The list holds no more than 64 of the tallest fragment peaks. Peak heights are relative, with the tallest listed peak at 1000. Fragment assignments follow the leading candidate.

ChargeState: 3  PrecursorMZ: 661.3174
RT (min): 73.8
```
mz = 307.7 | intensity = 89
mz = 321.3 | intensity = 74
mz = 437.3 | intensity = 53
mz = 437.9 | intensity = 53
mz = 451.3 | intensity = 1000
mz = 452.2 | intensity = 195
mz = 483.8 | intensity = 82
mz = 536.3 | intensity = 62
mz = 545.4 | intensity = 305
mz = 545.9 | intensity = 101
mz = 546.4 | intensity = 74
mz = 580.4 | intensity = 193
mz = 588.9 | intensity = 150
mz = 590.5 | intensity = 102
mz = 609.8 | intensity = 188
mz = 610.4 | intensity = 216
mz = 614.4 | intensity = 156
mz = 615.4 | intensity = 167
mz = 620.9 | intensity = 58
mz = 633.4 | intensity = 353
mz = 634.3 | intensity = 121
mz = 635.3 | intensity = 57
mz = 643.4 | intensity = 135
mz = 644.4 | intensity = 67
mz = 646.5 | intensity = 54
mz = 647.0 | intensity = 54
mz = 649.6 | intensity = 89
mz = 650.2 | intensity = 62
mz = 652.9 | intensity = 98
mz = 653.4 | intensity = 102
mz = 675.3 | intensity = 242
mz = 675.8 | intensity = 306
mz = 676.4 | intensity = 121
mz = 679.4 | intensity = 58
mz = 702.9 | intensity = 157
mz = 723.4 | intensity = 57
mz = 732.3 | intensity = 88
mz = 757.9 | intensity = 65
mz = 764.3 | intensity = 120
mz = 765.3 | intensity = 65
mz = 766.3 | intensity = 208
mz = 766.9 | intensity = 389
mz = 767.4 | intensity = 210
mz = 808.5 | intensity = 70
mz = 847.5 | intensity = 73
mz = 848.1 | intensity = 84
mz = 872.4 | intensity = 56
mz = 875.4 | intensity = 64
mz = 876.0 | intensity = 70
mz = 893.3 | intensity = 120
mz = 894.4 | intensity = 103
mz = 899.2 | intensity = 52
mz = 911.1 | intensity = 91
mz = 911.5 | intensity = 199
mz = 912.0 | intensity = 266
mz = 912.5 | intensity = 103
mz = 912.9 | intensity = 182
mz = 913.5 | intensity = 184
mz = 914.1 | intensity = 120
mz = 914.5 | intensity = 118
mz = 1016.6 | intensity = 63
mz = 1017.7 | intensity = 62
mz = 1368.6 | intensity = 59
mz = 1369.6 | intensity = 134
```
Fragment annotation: 451.3 (y1); 614.4 (y2); 307.7 (y2^2); 437.3 (y5^2); 545.4 (y7^2); 609.8 (y8^2); 675.3 (y9^2); 732.3 (y10^2); 633.4 (b6); 764.3 (b7); 893.3 (b8); 1368.6 (b13); 766.3 (b14^2); 536.3 (y7-H2O^2); 615.4 (b6-H2O); 452.2 (y1 iso1); 634.3 (b6 iso1); 765.3 (b7 iso1)
Assignment: TLSSMIMEDTSGDYK[+304.2071]
Estimated confidence: confident, 99%
Chemical formula: C77[13C]7H137N17[15N]2O31S2
Monoisotopic mass: 1980.9345 Da
Mass error: -2.1 ppm
Matched intensity: 40%
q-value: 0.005
Measured neutral mass: 1980.930 Da
Stretches of unproven order: T1-M5, D9-T10, S11-D13

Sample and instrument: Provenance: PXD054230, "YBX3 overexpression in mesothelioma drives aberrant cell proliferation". The sample under study is from Homo sapiens. Conditions of this sample: material: cultured cells; mixed conditions: mesothelioma patient-derived cell lines 7T, 8T, 13T and healthy primary control cells. Protein cleavage by trypsin. Fragmentation was carried out by CID, with Orbitrap Fusion Lumos as the instrument. The fragment scans are low resolution (about ±0.5 m/z).